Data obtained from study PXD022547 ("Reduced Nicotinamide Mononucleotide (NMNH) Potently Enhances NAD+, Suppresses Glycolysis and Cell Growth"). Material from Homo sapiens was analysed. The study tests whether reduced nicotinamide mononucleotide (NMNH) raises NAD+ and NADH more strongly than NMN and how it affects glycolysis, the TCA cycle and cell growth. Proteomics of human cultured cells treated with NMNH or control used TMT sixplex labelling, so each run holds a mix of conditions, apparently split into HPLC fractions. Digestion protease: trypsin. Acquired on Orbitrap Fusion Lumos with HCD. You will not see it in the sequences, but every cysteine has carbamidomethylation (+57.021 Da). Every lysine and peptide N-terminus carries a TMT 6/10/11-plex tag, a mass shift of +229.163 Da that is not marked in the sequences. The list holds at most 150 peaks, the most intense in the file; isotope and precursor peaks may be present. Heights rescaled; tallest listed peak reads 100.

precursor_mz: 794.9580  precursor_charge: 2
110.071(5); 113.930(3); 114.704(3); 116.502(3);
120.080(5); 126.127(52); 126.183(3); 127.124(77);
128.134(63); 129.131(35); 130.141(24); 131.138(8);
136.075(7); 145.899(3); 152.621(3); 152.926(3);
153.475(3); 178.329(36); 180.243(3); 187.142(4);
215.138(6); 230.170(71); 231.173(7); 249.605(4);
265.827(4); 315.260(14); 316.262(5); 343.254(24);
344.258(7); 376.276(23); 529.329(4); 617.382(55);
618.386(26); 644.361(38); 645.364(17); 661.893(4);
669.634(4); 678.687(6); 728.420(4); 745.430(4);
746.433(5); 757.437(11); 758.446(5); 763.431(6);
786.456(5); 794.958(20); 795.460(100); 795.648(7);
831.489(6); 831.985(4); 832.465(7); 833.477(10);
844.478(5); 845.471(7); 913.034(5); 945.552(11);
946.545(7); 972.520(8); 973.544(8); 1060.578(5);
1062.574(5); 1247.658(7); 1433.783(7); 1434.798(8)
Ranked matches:
  IWDISQPGSK, probability 99%
Modified residues: only the fixed ones
Formula: C67[13C]8H119N15[15N]2O20
Precursor mass error: -0.7 ppm
Matched intensity: 67%
Cleavages seen: 7 of 9
From protein: Transducin-like enhancer protein 3 (TLE3, Q04726)
Taxon: Homo sapiens
Ions assigned: 126.127 reporter | 127.124 reporter | 128.134 reporter | 129.131 reporter | 130.141 reporter | 131.138 reporter | 230.170 tag ion | 231.173 tag ion M+1 | 315.260 a1 | 316.262 a1 M+1 | 343.254 b1 | 344.258 b1 M+1 | 376.276 y1 | 529.329 b2 | 617.382 y4 | 618.386 y4 M+1 | 644.361 b3 | 645.364 b3 M+1 | 728.420 y5-NH3 | 745.430 y5 | 757.437 b4 | 758.446 b4 M+1 | 786.456 parent-NH3(2+) | 794.958 parent(2+) | 832.465 y6 | 844.478 b5 | 945.552 y7 | 972.520 b6 | 1060.578 y8